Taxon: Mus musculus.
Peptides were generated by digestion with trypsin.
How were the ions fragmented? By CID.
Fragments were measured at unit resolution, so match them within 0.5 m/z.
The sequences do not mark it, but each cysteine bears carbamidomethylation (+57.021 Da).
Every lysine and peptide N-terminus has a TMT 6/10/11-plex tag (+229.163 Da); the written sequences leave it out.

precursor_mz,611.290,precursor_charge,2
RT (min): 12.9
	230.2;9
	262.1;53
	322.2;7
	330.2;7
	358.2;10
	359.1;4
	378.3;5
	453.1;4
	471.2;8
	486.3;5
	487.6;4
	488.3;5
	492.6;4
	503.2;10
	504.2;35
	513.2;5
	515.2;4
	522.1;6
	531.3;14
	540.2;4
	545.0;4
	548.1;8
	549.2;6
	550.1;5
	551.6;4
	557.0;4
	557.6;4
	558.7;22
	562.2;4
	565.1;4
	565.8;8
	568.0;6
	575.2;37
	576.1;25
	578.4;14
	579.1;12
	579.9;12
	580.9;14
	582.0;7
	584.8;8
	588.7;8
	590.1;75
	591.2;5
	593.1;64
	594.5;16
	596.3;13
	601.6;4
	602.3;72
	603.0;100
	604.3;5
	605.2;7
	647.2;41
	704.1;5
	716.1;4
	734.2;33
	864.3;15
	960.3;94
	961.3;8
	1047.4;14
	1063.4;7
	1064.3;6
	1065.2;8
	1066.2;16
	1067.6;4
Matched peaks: precursor-NH3++ at 603.0; b6 at 960.3; precursor-H2O++ at 602.3; y2 at 262.1; b3 at 647.2; y5 at 575.2; b4 at 734.2; y7 at 864.3; b7 at 1047.4; b1 at 358.2; b6 isotope at 961.3; y4-NH3 at 471.2; a1 at 330.2; y4 at 488.3
ID: QCESPESR
Confidence in the match: 99%
Elemental formula: C45[13C]4H81N14[15N]O19S; Calculated monoisotopic mass: 1220.5658 Da; Explained intensity: 48%; Protein's organism: Mus musculus